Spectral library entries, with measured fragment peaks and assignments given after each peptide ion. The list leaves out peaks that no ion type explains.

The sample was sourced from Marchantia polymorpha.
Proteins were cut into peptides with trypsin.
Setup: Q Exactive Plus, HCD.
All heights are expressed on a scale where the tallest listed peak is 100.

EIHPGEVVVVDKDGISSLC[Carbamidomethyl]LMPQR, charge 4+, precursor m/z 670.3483
101.071[4] imm(Q)
102.055[4] a1
104.053[13] imm(M)
110.071[13] imm(H)
133.043[37] imm(C(cam))
175.119[22] y1
199.144[4] int. VV
200.618[18] y3++
215.139[4] a2
226.118[6] int. PQ
246.126[9] int. LC[Carbamidomethyl]-CO
266.140[5] y4++
274.121[12] int. LC[Carbamidomethyl]
303.177[4] y2
362.183[7] b3-H2O
380.192[27] b3
383.200[12] y3-NH3
400.229[100] y3
402.695[9] y6++
431.226[4] b8++
480.760[4] b9++
531.270[57] y4
644.354[52] y5
663.308[6] b6
737.884[5] b14++
744.365[4] b7-H2O
762.376[17] b7
794.422[5] b15++
804.384[50] y6
828.930[5] b16-H2O++
843.429[5] b8-H2O
861.445[24] b8
872.446[11] b17-H2O++
881.452[9] b17++
909.458[4] y16++
917.467[5] y7
928.982[4] b18-H2O++
937.997[6] b18++
942.500[5] b9-H2O
960.512[20] b9
1059.583[14] b10
1174.607[7] b11
Confidence: 99%